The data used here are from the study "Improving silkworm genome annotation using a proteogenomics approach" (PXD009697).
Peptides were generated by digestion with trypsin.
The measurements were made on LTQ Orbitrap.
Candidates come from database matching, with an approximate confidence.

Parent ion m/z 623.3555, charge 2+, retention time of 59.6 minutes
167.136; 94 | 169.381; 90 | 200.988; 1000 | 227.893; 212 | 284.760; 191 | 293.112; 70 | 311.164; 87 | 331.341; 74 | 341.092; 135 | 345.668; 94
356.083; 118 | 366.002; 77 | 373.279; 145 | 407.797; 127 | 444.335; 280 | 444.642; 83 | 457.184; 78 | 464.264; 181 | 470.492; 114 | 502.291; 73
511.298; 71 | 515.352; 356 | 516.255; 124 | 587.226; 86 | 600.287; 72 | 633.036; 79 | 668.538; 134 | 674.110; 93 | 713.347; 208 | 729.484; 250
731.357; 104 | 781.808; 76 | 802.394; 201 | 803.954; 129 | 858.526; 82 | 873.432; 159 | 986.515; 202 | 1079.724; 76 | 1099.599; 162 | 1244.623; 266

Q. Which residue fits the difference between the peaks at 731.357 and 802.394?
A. It works out to 71.037, which fits alanine (A) (residue mass 71.037).

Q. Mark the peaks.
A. 373.28 y3 +LLK, 515.35 y5 +AA, 729.48 y7 +TL, 858.53 y8 +E, 511.30 y9(2+) +Y, 731.36 b6, 802.39 b7 +A, 873.43 b8 +A, 986.52 b9 +L, 1099.60 b10 +L, 502.29 y9-H2O(2+), 713.35 b6-H2O

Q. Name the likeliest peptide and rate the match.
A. [-17.0265]-QLYETLAALLK - near certain, 99%

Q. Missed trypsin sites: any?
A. No.

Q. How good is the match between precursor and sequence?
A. Error in ppm: -4.2 (calculated m/z 623.3581).

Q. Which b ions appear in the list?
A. b6, b7, b8, b9 and b10.

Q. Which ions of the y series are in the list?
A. y3, y5, y7, y8 and y9.